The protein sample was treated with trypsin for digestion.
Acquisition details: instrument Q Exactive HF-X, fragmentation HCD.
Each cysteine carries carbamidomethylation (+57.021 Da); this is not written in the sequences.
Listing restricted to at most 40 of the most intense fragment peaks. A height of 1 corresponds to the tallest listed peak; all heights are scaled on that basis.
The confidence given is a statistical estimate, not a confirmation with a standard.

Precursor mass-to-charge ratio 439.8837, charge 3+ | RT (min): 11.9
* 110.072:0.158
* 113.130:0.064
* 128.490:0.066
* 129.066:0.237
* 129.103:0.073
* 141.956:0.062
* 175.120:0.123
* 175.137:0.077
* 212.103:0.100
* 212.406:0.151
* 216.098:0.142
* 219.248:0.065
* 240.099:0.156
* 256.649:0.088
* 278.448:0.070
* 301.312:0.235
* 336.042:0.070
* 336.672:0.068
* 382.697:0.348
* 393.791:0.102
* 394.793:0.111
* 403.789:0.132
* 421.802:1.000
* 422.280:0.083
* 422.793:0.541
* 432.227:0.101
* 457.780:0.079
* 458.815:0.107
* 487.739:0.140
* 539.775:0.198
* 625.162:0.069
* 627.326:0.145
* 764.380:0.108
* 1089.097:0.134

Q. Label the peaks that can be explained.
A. y1 = 175.120, y4++ = 256.649, y5 = 627.326, y6 = 764.380, y6++ = 382.697, y7++ = 432.227, y9++ = 539.775, b2 = 240.099, y8-NH3++ = 487.739, a2 = 212.103, Imm-H = 110.072

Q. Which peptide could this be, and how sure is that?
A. (pyro)-QQSQVHDTHVR 99%

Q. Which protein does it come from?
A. Cysteine-rich secretory protein LCCL domain-containing 1 (CRISPLD1, Q9H336), residues 262 to 272.

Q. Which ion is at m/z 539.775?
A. The peak at m/z 539.775 is the ion y9++, which here means the last 9 residues (SQVHDTHVR), charge 2+.

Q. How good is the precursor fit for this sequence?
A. Calculated m/z 439.8813 implies an error of +5.4 ppm.